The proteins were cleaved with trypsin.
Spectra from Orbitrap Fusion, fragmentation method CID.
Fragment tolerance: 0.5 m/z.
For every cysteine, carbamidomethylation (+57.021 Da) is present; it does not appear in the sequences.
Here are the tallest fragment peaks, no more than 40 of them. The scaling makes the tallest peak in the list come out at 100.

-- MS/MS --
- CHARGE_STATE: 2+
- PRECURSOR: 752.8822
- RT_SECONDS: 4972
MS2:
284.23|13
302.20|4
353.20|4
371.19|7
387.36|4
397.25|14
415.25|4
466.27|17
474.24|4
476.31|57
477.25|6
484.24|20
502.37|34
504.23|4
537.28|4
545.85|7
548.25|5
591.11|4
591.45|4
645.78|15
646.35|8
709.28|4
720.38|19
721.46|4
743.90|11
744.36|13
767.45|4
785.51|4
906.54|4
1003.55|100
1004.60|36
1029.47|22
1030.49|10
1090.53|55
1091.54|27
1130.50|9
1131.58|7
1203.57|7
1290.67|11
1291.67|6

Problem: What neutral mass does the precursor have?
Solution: 1503.750 Da; that is (m/z − 1.00728) times 2.

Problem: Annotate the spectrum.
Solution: y4 476.31, y5 591.45, y6 720.38, y8 906.54, y9 1003.55, y10 1090.53, y10^2+ 545.85, y11 1203.57, y12 1290.67, y12^2+ 645.78, b3 302.20, b4 415.25, b5 502.37, b8 785.51, b10 1029.47, b3-H2O 284.23, b4-H2O 397.25, b5-H2O 484.24, b8-H2O 767.45, a4 387.36, a5 474.24, p-H2O^2+ 743.90, y4 M+1 477.25, y6 M+1 721.46, y9 M+1 1004.60, b10 M+1 1030.49, y10 M+1 1091.54, y12 M+1 1291.67

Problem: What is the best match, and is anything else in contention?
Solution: {"TLSISPSVEDPGFR": "99%"}

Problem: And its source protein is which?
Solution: methionine synthase (AB1Y20_000608, A0AB34K906), residues 220 to 233.

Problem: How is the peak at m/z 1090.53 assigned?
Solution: m/z 1090.53 is due to y10, that is, the last 10 residues (SPSVEDPGFR), charge 1+.